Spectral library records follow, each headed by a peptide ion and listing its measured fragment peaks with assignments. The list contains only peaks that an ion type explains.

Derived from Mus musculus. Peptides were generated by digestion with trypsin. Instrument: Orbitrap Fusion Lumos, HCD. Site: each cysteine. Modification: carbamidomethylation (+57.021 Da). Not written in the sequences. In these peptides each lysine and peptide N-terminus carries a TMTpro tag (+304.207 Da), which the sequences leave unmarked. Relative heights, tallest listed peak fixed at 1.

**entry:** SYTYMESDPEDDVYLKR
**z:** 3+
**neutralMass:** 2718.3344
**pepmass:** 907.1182
Product m/z	int	ion
136.076	0.337	Y immonium
175.119	0.384	y1
305.215	0.286	tag ion
342.129	0.133	internal DPE
392.247	0.416	b1
457.156	0.198	internal DPED
491.822	0.400	y5^2
549.338	0.174	y6^2
549.837	0.224	y6^2+i
555.308	0.251	b2
656.359	0.375	b3
719.898	0.845	y9^2
720.399	1.000	y9^2+i
819.422	0.424	b4
950.463	0.121	b5
982.636	0.247	y5
1097.662	0.197	y6
1281.563	0.243	b8
1282.572	0.266	b8+i
1438.789	0.382	y9
1439.789	0.494	y9+i
Match confidence: almost certain

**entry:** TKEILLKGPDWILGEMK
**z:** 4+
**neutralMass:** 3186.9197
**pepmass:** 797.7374
Product m/z	int	ion
305.215	0.315	tag ion
406.262	0.188	b1
451.321	0.697	y1
484.307	0.175	b3^2
540.846	0.239	b4^2
580.393	0.278	b7^3
582.360	0.412	y2
597.388	0.207	b5^2
653.933	0.164	b6^2
670.094	1.000	b10^3
711.406	0.155	y3
732.120	0.564	b11^3
768.425	0.693	y4
769.815	0.348	b12^3
807.512	0.093	b13^3
869.526	0.108	b15^3
870.087	0.170	b7^2
881.511	0.747	y5
994.591	0.153	y6
1004.641	0.272	b10^2
1097.682	0.093	b11^2
1180.671	0.172	y7
Match confidence: almost certain